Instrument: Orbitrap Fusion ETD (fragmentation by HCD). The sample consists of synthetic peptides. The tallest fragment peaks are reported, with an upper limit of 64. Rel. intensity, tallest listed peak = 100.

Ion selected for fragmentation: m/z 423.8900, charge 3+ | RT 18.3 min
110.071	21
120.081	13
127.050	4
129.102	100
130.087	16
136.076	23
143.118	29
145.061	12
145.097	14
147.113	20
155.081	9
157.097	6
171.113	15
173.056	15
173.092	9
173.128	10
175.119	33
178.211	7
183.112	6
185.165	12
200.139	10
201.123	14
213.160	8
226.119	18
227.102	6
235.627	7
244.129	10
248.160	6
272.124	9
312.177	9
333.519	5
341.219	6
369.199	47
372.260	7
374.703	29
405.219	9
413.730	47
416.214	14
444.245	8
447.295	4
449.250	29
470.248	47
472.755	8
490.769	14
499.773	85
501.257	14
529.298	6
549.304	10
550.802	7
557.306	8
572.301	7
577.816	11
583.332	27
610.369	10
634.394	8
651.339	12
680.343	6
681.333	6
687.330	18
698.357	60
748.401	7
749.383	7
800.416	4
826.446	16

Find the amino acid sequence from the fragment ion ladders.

The 3+ precursor at m/z 423.8900 corresponds to a neutral mass of 1268.648 Da.

y ladder, read from the C-terminal end, beginning with water plus a proton (19.018):
y1 175.119: +156.101 = R
y2 312.177: +137.058 = H
y3 369.199: +57.022 = G
y4 470.248: +101.049 = T
y5 583.332: +113.084 = L/I
y6 698.357: +115.025 = D
y7 826.446: +128.089 = K
Last y -> MH+ (whole peptide): 443.21 = a gap, left open

Starting from a proton (1.007), the b series reads from the N-terminus:
b2 173.056: +172.049 = a gap that fits D + G (order open)
b3 272.124: +99.068 = V
b(n) 572.301: +300.177 = a gap, left open
b(n) 687.330: +115.029 = D
b(n) 800.416: +113.086 = L/I

Between the cleavages of b 272.124 and y 826.446, by the precursor mass: 172.09 = a gap that fits A + T (order open)

That gives <gap 172.049>V<gap 172.09>KDLTGHR; these steps do not settle the rest. Any L could be I.

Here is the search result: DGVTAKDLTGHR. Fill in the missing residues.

172.049 = DG (calculated 172.048)
172.09 = TA (calculated 172.085)
The whole peptide comes to 1268.647 Da, against 1268.648 measured.

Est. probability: 0.99
Identified fragments:
175.119 → y(1)
312.177 → y(2)
369.199 → y(3)
470.248 → y(4)
235.627 → y(4)(2+)
583.332 → y(5)
698.357 → y(6)
826.446 → y(7)
413.730 → y(7)(2+)
449.250 → y(8)(2+)
499.773 → y(9)(2+)
333.519 → y(9)(3+)
549.304 → y(10)(2+)
577.816 → y(11)(2+)
173.056 → b(2)
272.124 → b(3)
572.301 → b(6)
687.330 → b(7)
800.416 → b(8)
680.343 → y(6)-18
681.333 → y(6)-17
405.219 → y(7)-17(2+)
490.769 → y(9)-18(2+)
145.061 → a(2)
244.129 → a(3)
129.102 → int GV-28
145.097 → int TA-28
155.081 → int TA-18
157.097 → int GV
173.092 → int TA
173.128 → int VT-28
183.112 → int VT-18
200.139 → int AK
201.123 → int VT
416.214 → int TAKD
110.071 → imm(H)